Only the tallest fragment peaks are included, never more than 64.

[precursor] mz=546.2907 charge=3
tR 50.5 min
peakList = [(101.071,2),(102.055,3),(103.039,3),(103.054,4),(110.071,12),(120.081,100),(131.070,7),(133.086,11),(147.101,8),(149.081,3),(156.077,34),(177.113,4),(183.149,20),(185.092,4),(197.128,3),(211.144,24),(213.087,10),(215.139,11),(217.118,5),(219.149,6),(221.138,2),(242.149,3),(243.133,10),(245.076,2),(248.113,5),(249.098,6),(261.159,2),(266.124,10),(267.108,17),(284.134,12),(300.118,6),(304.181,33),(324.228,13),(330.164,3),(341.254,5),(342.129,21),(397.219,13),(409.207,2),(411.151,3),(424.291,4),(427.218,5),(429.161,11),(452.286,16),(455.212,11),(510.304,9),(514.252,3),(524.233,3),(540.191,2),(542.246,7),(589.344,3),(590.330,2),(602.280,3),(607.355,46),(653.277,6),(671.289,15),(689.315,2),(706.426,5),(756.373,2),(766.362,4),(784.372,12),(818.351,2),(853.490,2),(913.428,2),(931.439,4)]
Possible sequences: {"LESPDEIFVPLLQH": "99%"}
Calculated mass: 1635.8508 Da
Precursor mass error: -0.3 ppm
Share of listed intensity explained: 86%
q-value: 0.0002
Residues the ladder does not order: L1-E2
Explained peaks: 101.071 imm Q, 102.055 imm E, 110.071 imm H, 120.081 imm F, 156.077 y1, 183.149 PL-CO internal, 185.092 SP internal, 197.128 VP internal, 211.144 PL internal, 213.087 PD internal, 215.139 a2, 242.149 LQ internal, 243.133 b2, 245.076 DE internal, 261.159 IF internal, 266.124 y2-H2O, 267.108 y2-NH3, 284.134 y2, 300.118 SPD internal, 304.181 y5(2+), 324.228 PLL internal, 330.164 b3, 342.129 PDE internal, 397.219 y3, 409.207 b4-H2O, 427.218 b4, 429.161 ESPD internal, 452.286 PLLQ internal, 455.212 PDEI internal, 510.304 y4, 514.252 a5, 524.233 b5-H2O, 542.246 b5, 590.330 y5-NH3, 602.280 PDEIF internal, 607.355 y5, 653.277 b6-H2O, 671.289 b6, 706.426 y6, 756.373 a7, 766.362 b7-H2O, 784.372 b7, 853.490 y7, 913.428 b8-H2O, 931.439 b8

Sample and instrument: Enzyme: trypsin. MS instrument: Q Exactive HF | fragmentation: HCD.